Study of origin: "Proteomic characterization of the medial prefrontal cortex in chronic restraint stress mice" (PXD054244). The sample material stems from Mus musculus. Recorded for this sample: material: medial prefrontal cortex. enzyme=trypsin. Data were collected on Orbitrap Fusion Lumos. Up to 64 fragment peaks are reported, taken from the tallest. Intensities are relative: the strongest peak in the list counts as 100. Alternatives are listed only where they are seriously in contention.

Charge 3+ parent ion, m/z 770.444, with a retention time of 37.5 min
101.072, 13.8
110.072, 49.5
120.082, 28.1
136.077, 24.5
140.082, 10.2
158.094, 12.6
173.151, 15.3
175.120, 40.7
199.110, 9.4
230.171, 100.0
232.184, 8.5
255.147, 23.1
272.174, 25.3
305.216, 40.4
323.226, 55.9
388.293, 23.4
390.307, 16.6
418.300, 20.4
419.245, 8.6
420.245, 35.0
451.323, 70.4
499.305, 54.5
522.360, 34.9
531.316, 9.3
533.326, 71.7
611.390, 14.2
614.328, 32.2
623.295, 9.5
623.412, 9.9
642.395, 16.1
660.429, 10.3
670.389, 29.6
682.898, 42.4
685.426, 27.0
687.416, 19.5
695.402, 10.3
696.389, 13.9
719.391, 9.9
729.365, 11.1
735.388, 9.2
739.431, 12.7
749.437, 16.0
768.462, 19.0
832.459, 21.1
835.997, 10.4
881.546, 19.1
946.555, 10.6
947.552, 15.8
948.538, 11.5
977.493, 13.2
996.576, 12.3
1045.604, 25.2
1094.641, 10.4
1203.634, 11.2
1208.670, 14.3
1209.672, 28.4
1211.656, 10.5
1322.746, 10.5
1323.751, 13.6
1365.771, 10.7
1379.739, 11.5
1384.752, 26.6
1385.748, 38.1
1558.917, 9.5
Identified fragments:
  451.323 y1 +K[+304.2071]
  522.360 y2 +A
  685.426 y3 +Y
  832.459 y4 +M[+15.9949]
  418.300 b1 +[+304.2071]-L
  533.326 b2 +D
  670.389 b3 +H
  682.898 b6(2+) +K[+304.2071]FD
  739.431 b7(2+) +L
  768.462 y4-CH4SO
  881.546 y5-CH4SO
  996.576 y6-CH4SO
  390.307 a1
  642.395 a3
  110.072 H immonium
  120.082 F immonium
  136.077 Y immonium
  305.216 tag ion
Leading candidate: [+304.2071]-LDHK[+304.2071]FDLM[+15.9949]YAK[+304.2071]
Confidence: 0.99
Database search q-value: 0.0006; Precursor neutral mass: 2308.310 Da; Order not fixed by the main ion series: K4-D6